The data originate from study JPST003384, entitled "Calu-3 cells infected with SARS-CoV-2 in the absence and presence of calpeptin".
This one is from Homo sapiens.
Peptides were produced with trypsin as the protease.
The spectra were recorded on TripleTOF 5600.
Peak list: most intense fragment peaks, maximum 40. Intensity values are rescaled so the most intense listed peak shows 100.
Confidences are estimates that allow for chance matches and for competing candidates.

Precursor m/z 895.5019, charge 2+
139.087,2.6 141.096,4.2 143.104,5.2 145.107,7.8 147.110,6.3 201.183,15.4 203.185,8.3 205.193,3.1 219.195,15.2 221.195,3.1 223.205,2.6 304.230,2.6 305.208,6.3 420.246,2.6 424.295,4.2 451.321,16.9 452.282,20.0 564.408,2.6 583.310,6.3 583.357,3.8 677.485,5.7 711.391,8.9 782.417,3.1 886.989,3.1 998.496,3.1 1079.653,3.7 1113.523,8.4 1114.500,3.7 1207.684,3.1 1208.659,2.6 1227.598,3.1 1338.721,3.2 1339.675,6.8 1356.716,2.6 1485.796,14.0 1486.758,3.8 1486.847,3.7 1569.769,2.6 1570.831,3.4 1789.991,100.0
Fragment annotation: 451.321 [y_1], 452.282 [b_1], 564.408 [y_2], 583.310 [b_2], 677.485 [y_3], 711.391 [b_3], 782.417 [b_4], 886.989 [precursor-NH3^2], 998.496 [b_6], 1113.523 [b_7], 1207.684 [y_8], 1338.721 [y_9], 1339.675 [b_9], 1789.991 [precursor]
Match: [iTRAQ8plex]-FMQASEDLLK[iTRAQ8plex] (0.99)
Formula: C66[13C]14H132N18[15N]2O23S | Error: -0.7 ppm | Matched intensity: 58% | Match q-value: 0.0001 | Observed mass: 1788.989 Da | Residues whose order the peaks leave open: S5-E6